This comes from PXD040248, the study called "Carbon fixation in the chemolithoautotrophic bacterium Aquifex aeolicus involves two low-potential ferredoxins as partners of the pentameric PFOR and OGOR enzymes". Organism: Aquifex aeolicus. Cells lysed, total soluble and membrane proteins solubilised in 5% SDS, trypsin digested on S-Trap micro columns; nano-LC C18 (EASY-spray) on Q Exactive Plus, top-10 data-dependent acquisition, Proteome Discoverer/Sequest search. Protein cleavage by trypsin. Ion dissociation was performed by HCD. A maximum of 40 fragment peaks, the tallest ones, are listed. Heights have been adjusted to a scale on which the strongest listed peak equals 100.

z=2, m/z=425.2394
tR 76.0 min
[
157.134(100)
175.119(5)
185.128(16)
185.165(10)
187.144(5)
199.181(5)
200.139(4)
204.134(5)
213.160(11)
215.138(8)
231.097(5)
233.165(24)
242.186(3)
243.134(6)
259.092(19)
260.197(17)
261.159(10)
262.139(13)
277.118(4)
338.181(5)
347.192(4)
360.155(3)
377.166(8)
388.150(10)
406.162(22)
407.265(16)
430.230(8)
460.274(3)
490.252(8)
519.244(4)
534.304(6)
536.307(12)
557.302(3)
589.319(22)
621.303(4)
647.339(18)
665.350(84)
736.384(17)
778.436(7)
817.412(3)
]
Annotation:
ion	m/z
y2	260.197
y3	407.265
y4	536.307
y5	665.350
y6	778.436
b2	185.128
y2-H2O	242.186
y5-H2O	647.339
a2	157.134
IE-CO internal	215.138
EE-CO internal	231.097
FL-CO internal	233.165
IE internal	243.134
EE internal	259.092
FL internal	261.159
EF internal	277.118
EEF-H2O internal	388.150
EEF internal	406.162
IEEF internal	519.244
Call: AIEEFLK, moderate, 65%; else ALEEFLK, very low, 35%
Mass alone cannot separate the I and L versions.